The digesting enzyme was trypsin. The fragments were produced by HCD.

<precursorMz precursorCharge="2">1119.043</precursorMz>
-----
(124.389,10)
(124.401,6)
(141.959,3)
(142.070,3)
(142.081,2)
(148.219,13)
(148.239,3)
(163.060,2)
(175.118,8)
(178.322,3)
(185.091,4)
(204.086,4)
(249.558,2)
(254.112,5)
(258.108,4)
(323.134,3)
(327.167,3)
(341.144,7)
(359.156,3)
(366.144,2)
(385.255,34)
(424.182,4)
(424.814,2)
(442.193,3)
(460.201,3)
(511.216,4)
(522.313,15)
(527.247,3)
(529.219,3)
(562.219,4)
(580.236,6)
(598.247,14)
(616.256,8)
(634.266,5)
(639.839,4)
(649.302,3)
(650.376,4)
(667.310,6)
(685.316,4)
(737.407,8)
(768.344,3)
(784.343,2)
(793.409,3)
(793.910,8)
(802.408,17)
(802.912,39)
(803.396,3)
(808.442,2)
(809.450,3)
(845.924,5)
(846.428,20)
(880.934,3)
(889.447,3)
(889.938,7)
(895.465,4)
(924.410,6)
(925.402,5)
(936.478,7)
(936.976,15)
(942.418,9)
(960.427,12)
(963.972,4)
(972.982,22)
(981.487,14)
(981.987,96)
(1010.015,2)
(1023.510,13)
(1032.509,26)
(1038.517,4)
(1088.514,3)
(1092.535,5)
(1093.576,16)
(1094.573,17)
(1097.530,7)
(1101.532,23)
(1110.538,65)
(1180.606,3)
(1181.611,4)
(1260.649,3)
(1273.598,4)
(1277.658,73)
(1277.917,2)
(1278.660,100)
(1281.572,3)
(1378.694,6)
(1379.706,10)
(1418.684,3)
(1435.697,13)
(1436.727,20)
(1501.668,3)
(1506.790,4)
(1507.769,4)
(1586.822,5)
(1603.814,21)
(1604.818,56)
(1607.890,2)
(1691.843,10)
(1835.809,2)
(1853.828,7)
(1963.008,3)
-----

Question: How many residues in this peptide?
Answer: 23 amino acid residues.

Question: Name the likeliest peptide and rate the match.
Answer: SSTPSSSPAGTPSPTSASQHPLR (almost certain, 99%)

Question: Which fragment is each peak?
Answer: 175.118 = y1, 258.108 = b3-H2O, 327.167 = int(PAGT), 359.156 = int(PSSS), 385.255 = y3, 442.193 = b5-H2O, 460.201 = b5, 522.313 = y4, 527.247 = int(PSSSPA), 529.219 = b6-H2O, 616.256 = b7-H2O, 634.266 = b7, 650.376 = y5, 737.407 = y6, 784.343 = b9-H2O, 793.409 = y16-H2O^2+, 793.910 = y16-NH3^2+, 802.408 = y16^2+, 808.442 = y7, 845.924 = y17^2+, 880.934 = y18-NH3^2+, 889.447 = y18^2+, 895.465 = y8, 942.418 = b11-H2O, 960.427 = b11, 972.982 = y20-NH3^2+, 981.487 = y20^2+, 1023.510 = y21-NH3^2+, 1093.576 = y10, 1094.573 = y10 13C, 1110.538 = precursor-NH3^2+, 1180.606 = y11, 1181.611 = y11 13C, 1260.649 = y12-NH3, 1277.658 = y12, 1278.660 = y12 13C, 1378.694 = y13, 1379.706 = y13 13C, 1418.684 = y14-NH3, 1506.790 = y15, 1603.814 = y16, 1835.809 = b20-NH3

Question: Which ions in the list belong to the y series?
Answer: y1, y3, y4, y5, y6, y7, y8, y10, y11, y12, y13, y15, y16, y17, y18 and y20.